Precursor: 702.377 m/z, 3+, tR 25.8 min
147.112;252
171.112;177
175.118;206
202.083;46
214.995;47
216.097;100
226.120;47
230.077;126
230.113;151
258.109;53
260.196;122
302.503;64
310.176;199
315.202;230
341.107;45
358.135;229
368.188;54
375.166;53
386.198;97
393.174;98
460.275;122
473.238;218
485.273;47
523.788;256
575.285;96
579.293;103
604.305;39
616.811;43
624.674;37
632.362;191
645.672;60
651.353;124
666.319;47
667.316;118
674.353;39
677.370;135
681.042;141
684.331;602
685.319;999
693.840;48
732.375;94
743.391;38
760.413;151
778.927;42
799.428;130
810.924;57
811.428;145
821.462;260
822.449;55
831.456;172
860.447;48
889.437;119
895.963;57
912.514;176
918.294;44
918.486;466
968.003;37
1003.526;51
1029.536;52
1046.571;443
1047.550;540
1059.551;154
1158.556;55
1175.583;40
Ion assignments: 147.112 is y1+; 315.202 is y3+; 651.353 is y6+; 821.462 is y8+; 1046.571 is y10+; 523.788 is y10++; 810.924 is y15++; 968.003 is y18++; 645.672 is y18+++; 1003.526 is y19++; 171.112 is b2+; 386.198 is b4+; 485.273 is b5+; 799.428 is b8+; 912.514 is b9+; 1059.551 is b10+; 860.447 is b16++; 895.963 is b17++; 1029.536 is y10-NH3+; 778.927 is y15-CH4SO++; 368.188 is b4-H2O+; 681.042 is precursor-CH4SO+++
Best match: VASQVKGEIM[+15.9949]PQGLHQAPAK, 99%
Mods: oxidation on M10
Molecular formula: C91H153N27O28S
Calculated monoisotopic mass: 2104.1099 Da
Matched intensity: 32%
Cleavages seen: 12 of 19
Organism: Nasonia vitripennis
Measured neutral mass: 2104.109 Da
Stretches of unproven order: S3-Q4, K6-E8, P11-Q12, G13-L14, H15-Q16, P18-A19

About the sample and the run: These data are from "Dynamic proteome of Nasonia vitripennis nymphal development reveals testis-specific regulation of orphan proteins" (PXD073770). The specimen is from Nasonia vitripennis. Digested with trypsin. Analysis was carried out on Q Exactive HF.